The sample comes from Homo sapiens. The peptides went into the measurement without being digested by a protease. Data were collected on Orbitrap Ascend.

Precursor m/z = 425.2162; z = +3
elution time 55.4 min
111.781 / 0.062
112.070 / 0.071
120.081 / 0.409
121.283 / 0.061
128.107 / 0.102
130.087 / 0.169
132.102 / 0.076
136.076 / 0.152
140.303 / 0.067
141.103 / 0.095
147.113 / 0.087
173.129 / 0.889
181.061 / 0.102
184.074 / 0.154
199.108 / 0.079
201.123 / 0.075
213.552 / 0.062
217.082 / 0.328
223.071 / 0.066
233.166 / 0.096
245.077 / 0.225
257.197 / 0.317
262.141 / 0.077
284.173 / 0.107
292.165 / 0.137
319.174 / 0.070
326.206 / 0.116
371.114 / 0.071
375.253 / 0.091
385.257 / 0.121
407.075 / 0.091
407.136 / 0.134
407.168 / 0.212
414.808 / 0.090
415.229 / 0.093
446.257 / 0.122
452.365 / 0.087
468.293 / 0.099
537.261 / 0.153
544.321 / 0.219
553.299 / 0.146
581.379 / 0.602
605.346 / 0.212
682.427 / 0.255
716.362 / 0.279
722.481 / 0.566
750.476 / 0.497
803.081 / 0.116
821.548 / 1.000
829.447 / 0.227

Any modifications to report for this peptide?
No, nothing to report.

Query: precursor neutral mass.
Using (m/z − 1.00728) × 3, the mass is 1272.627 Da.

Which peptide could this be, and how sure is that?
SIDEIYKYDK [confident, 99%]

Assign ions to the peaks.
ion	m/z
y1+	147.113
y2+	262.141
y4+	553.299
y5+	716.362
y6+	829.447
y6++	415.229
y8++	537.261
b2+	201.123
y1-NH3+	130.087
a2+	173.129
imm(Y)	136.076

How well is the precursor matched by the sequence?
m/z calculated: 425.2152. Resulting error: +2.3 ppm.